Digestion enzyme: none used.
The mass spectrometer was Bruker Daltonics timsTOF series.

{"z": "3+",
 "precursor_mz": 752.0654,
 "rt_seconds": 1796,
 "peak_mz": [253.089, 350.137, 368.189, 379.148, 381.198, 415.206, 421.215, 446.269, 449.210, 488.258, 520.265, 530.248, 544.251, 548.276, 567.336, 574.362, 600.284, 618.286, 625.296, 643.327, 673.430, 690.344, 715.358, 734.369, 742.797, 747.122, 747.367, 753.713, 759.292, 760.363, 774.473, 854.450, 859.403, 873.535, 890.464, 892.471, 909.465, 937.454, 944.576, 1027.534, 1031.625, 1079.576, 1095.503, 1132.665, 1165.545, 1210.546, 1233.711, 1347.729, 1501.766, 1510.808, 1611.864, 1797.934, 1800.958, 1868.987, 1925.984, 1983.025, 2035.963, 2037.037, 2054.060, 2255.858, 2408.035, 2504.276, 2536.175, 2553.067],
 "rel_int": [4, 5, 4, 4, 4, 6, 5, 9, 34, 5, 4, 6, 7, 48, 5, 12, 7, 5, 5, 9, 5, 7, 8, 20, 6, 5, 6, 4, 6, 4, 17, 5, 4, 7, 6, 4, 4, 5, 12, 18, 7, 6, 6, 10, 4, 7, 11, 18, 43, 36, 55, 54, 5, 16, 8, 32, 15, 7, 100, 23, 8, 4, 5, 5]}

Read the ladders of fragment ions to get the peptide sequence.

The precursor at m/z 752.0654, charge 3+, has a neutral mass of 2253.174 Da.

Take water plus a proton (19.018) as the start and read the y series from the C-terminus:
y(n) 446.269: +427.251 = a stretch of undetermined residues
y(n) 574.362: +128.093 = K
y(n) 673.430: +99.068 = V
y(n) 774.473: +101.043 = T
y(n) 873.535: +99.062 = V
y(n) 944.576: +71.041 = A
y(n) 1031.625: +87.049 = S
y(n) 1132.665: +101.040 = T
y(n) 1233.711: +101.046 = T
y(n) 1510.808: +277.097 = a gap that could be N + Y
y(n) 1611.864: +101.056 = T
y(n) 1797.934: +186.070 = W
y(n) 1868.987: +71.053 = A
y(n) 1983.025: +114.038 = possibly N, or G + G
y(n) 2054.060: +71.035 = A
Spacing between the final y ion and MH+: 200.12 = a gap that could be L/I + S, or T + V

That gives [gap 200.12]A[gap 114.038]AWT[gap 277.097]TTSAVTVK[gap 427.251]; these steps do not settle the rest.

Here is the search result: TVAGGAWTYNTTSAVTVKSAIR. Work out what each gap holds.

Gap 200.12 -> TV (200.116)
Gap 114.038 -> GG (114.043)
Gap 277.097 -> YN (277.106)
Gap 427.251 -> SAIR (427.254)
Its calculated mass is 2253.175 Da, and the precursor gives 2253.174.

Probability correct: 99%
What each peak is: 446.27 [y4], 574.36 [y5], 673.43 [y6], 774.47 [y7], 873.54 [y8], 944.58 [y9], 1031.63 [y10], 1132.67 [y11], 1233.71 [y12], 1347.73 [y13], 1510.81 [y14], 1611.86 [y15], 1797.93 [y16], 1868.99 [y17], 1925.98 [y18], 1983.03 [y19], 2054.06 [y20], 1027.53 [y20(2+)], 643.33 [b7], 890.46 [y16-18(2+)], 2037.04 [y20-17], 368.19 [b5-18], 625.30 [b7-18]